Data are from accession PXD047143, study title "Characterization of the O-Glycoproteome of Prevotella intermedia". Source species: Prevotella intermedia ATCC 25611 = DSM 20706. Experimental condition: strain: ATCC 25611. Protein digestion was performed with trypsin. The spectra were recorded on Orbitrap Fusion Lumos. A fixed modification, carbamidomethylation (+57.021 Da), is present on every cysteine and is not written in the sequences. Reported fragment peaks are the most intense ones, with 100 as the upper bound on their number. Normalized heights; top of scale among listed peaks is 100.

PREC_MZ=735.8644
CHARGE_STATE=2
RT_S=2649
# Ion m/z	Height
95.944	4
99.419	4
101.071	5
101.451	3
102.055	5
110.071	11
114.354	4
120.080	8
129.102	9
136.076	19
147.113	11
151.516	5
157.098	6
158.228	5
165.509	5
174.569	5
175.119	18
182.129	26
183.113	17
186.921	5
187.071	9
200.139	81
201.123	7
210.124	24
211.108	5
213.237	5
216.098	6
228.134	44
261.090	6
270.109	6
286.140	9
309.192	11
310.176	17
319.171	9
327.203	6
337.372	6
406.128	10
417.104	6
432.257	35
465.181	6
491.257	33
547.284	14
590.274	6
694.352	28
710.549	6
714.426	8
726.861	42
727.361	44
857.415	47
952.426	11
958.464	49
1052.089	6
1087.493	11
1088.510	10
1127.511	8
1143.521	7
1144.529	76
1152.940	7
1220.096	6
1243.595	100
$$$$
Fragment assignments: y1 at 175.119; y3 at 319.171; y4 at 432.257; y5 at 547.284; y6 at 694.352; y7 at 857.415; y8 at 958.464; y10 at 1144.529; y11 at 1243.595; b2 at 228.134; b3 at 327.203; y10-NH3 at 1127.511; b2-H2O at 210.124; b2-NH3 at 211.108; b3-H2O at 309.192; b3-NH3 at 310.176; a1 at 101.071; a2 at 200.139; precursor-H2O++ at 726.861; int VG-CO at 129.102; int VG at 157.098; int LS-H2O at 183.113; int GE at 187.071; int LS at 201.123; int VGE at 286.140; imm. E at 102.055; imm. F at 120.080; imm. Y at 136.076; precursor-H2O++ 13C at 727.361
Assignment: QVVGETYFDLSGR
Estimated confidence: 99%
Modifications: none
Calculated mass: 1469.7151 Da
Precursor mass error: -0.6 ppm
Intensity explained: 75%
Bond coverage: 9 of 12
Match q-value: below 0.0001
Stretches of unproven order: Q1-V2, G4-E5, S11-G12